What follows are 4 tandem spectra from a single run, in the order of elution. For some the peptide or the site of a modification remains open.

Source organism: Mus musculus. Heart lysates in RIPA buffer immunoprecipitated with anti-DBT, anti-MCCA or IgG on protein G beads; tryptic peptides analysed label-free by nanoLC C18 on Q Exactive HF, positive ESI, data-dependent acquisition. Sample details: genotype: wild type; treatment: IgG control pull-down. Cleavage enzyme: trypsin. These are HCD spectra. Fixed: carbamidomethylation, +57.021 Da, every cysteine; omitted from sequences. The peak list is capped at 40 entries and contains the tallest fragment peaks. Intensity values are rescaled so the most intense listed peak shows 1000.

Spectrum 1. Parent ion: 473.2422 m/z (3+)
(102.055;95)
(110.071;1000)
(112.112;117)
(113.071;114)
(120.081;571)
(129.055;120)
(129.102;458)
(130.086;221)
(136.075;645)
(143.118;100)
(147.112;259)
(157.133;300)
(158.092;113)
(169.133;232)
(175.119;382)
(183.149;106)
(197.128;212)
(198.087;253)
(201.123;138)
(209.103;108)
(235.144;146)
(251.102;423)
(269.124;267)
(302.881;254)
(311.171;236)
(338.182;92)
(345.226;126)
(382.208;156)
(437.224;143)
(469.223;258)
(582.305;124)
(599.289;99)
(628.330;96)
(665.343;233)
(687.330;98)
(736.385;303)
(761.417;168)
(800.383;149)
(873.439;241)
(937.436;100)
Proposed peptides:
#1 (+26.02)-LGNAVHAM(+15.99)IMYR, fairly high, 90%
What each peak is:
Imm-H	110.071
Imm-Y	136.075
y1	175.119
y6-CH4SO	736.385
y3	469.223
y7-CH4SO	873.439
b3	311.171
y5-CH4SO	665.343
a2	169.133
b2	197.128
b4	382.208
y6	800.383
y4	582.305
a1	112.112
y1-NH3	158.092
internal HA	209.103
y7	937.436
y2	338.182

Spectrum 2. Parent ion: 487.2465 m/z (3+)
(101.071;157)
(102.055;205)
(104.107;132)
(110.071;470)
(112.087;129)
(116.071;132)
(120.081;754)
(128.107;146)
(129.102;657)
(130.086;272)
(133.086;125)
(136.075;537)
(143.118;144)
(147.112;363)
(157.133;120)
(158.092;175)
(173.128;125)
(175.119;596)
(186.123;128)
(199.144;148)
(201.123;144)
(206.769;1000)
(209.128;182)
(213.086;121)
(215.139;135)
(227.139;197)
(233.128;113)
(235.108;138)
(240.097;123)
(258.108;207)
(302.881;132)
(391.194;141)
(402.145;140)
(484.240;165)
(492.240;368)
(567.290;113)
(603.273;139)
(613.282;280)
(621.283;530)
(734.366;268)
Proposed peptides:
#1 (+42.01)-LAEQELIETSER, fairly high, 85%
What each peak is:
y1	175.119
y5	621.283
y4	492.240
b5	613.282
y6	734.366
Imm-E	102.055
b2	227.139
b2-H2O	209.128
y1-NH3	158.092
b4	484.240
Imm-Q	101.071
a2	199.144
a1	128.107
y3	391.194
y5-H2O	603.273
Imm-R-NH3	112.087

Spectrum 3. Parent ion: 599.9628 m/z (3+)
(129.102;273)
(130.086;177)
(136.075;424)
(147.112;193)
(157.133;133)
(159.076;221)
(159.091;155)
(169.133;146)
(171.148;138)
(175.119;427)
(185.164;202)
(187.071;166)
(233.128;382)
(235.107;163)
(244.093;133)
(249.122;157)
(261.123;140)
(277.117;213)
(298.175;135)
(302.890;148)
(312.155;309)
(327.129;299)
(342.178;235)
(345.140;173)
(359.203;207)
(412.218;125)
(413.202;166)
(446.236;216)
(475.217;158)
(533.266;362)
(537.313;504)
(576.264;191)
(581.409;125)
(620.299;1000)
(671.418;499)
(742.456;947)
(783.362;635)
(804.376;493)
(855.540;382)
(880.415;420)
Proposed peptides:
#1 TPVDYIDLPYSSSPSR at M+1, high, 99%
What each peak is:
y6	620.299
y7	783.362
b7	804.376
y1	175.119
Imm-Y	136.075
y8	880.415
internal PY-CO	233.128
y5	533.266
internal PVD	312.155
y3-NH3	342.178
y4	446.236
y3	359.203
b5	576.264
b4	413.202
internal PVDY	475.217
internal PY	261.123
b3	298.175

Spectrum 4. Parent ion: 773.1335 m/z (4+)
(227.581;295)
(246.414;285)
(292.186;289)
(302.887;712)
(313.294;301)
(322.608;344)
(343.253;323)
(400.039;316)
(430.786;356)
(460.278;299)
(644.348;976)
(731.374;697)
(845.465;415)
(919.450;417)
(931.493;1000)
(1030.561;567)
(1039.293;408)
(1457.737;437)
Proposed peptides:
#1 MGVEAVM(+15.99)ALLEGTPDTPACVVSLSGNQAVR at M+1, low, 45%
#2 M(+15.99)GVEAVMALLEGTPDTPACVVSLSGNQAVR at M+1, very low, 10%
What each peak is (top candidate):
y9	931.493
y6	644.348
y7	731.374
y10	1030.561
y14	1457.737